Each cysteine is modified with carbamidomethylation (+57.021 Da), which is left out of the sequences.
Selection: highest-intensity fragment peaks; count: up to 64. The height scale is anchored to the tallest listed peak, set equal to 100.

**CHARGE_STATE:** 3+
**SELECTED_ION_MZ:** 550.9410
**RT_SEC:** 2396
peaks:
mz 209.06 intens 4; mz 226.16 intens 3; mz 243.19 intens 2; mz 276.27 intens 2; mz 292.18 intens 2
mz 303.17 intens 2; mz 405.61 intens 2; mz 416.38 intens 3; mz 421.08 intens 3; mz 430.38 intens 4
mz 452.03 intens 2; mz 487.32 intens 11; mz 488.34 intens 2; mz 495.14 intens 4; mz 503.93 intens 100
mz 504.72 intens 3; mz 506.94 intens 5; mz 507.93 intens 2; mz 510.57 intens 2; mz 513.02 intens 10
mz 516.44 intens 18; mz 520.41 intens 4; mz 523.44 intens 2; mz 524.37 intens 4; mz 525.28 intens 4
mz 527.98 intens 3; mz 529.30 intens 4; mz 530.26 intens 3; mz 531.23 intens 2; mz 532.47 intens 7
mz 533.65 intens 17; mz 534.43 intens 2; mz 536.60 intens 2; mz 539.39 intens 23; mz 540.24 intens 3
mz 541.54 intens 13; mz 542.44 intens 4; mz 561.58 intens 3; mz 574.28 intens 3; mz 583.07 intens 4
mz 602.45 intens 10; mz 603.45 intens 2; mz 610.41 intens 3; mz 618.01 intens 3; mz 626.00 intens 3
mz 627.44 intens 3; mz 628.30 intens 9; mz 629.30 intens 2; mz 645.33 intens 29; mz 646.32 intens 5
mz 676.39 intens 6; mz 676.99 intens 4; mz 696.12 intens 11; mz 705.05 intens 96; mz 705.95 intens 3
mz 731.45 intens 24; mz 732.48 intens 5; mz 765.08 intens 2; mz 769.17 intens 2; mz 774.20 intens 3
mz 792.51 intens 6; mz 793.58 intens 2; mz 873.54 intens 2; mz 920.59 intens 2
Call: NKGTEDFKEDAIQR, 0.99
Elemental formula: C69H111N21O26
Intensity explained: 70%
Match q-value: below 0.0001
Protein: Allophanate hydrolase subunit 2 (NWMN_0686, A0A0H3KF20)
Taxon: Staphylococcus aureus
Precursor neutral mass: 1649.801 Da
Stretches of unproven order: E5-D6, Q13-R14
What each peak is: y2 303.17, y3 416.38, y4 487.32, y5 602.45, y6 731.45, y7++ 430.38, y8++ 503.93, y10++ 626.00, y11++ 676.39, y12++ 705.05, y13+++ 513.02, b2 243.19, b6 645.33, b7 792.51, b8 920.59, b9++ 525.28, y12-H2O++ 696.12, b2-NH3 226.16, b6-NH3 628.30, b9-H2O++ 516.44, y4 isotope 488.34, y5 isotope 603.45, b6-NH3 isotope 629.30, b6 isotope 646.32, y6 isotope 732.48, b7 isotope 793.58

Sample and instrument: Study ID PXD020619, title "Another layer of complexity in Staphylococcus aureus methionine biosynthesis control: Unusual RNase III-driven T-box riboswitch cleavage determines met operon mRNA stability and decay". The sample material stems from Staphylococcus aureus subsp. aureus str. Newman. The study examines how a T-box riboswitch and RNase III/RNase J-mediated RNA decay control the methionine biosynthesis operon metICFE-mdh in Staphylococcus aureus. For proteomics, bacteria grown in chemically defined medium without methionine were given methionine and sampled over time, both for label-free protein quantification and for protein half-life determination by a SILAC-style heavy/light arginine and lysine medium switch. The proteins had been digested by trypsin. Spectra were acquired by CID fragmentation. The fragment scans are low resolution (about ±0.5 m/z).